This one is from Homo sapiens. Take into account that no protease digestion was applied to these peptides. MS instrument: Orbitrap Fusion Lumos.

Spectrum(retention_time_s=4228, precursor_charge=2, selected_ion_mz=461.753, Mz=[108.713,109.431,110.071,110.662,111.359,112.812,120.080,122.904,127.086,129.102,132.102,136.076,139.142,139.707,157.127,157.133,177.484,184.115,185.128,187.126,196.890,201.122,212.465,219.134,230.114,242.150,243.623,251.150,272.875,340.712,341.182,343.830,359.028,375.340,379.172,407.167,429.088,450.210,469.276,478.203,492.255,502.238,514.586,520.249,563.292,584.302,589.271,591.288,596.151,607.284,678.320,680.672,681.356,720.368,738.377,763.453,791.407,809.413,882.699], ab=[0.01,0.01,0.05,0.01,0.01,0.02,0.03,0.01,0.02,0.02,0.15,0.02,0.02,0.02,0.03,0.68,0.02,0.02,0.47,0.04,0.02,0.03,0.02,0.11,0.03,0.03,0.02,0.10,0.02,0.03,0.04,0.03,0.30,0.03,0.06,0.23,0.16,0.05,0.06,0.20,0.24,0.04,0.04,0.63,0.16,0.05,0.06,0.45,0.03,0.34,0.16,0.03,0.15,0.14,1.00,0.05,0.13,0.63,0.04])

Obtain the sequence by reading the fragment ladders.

Precursor m/z = 461.753, charge = 2+, neutral mass = 921.491 Da.

y series, read from the C-terminus, starting from water plus a proton (19.018):
y1 132.102: +113.084 = L/I
y2 219.134: +87.032 = S
y4 469.276: +250.142 = possibly H + L/I (order not shown)
y5 584.302: +115.026 = D
y6 681.356: +97.054 = P
y7 738.377: +57.021 = G
y8 809.413: +71.036 = A
The gap from the last y ion to the whole peptide (MH+) is 113.09, which corresponds to L/I

b ions, from the N-terminus, starting at a proton (1.007):
b2 185.128: +184.121 = possibly A + L/I (order not shown)
b3 242.150: +57.022 = G
b? 591.288: +349.138 = possibly W + Y (order not shown)
b? 791.407: +200.119 = possibly L/I + S, or T + V (order not shown)
Final b -> MH+ less water: 113.08 = L/I

b 591.288 plus y 469.276 differs from the neutral mass plus two protons by 137.06 = H
b 591.288 plus y 219.134 differs from the neutral mass plus two protons by 113.08 = L/I

The peptide in the match is LAGPDHLSL, at 921.492 Da by calculation. Note that the steps do not separate L from I.

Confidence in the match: 0.99
Assignments: 738.377 y7, 157.133 a2, 809.413 y8, 185.128 b2, 591.288 b6, 407.167 int(GPDH), 563.292 a6, 681.356 y6, 132.102 y1, 720.368 y7-H2O, 791.407 b8, 219.134 y2, 251.150 int(HL), 469.276 y4, 110.071 imm H, 584.302 y5, 341.182 y6^2, 201.122 y2-H2O, 242.150 b3